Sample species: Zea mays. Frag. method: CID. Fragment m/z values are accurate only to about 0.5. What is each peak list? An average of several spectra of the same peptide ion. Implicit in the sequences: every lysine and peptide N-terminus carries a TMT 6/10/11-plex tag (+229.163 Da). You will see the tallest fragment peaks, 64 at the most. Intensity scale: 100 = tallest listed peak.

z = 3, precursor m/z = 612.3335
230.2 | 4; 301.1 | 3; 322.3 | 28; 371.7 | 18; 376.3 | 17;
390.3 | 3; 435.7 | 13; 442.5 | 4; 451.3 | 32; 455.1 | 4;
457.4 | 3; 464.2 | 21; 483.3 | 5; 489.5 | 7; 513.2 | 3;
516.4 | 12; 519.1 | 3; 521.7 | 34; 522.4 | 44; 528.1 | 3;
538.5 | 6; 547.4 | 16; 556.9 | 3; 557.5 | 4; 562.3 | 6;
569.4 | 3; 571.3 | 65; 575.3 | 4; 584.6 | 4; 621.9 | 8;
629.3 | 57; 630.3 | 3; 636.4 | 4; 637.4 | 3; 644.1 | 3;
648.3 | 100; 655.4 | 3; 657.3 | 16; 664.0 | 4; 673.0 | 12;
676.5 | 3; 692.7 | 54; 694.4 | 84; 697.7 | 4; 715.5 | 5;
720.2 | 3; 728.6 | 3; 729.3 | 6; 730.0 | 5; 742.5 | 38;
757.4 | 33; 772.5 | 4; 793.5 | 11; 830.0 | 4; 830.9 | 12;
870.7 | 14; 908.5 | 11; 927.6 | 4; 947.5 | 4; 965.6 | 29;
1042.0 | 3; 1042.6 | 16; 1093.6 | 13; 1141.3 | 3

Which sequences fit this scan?
#1 GTQLLQGDVTAAEFR	0.99

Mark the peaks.
y2	322.3
y3	451.3
y8 2+	455.1
b7 2+	464.2
y9 2+	483.3
b3	516.4
b8 2+	521.7
y4	522.4
y10 2+	547.4
b9 2+	571.3
y5-H2O	575.3
b10 2+	621.9
b4	629.3
b4 M+1	630.3
b11-H2O 2+	648.3
b11 2+	657.3
y6-H2O	676.5
b12 2+	692.7
y6	694.4
b5	742.5
b13 2+	757.4
y7	793.5
b14 2+	830.9
b6	870.7
y8	908.5
b7	927.6
y9	965.6
b8	1042.6
y10	1093.6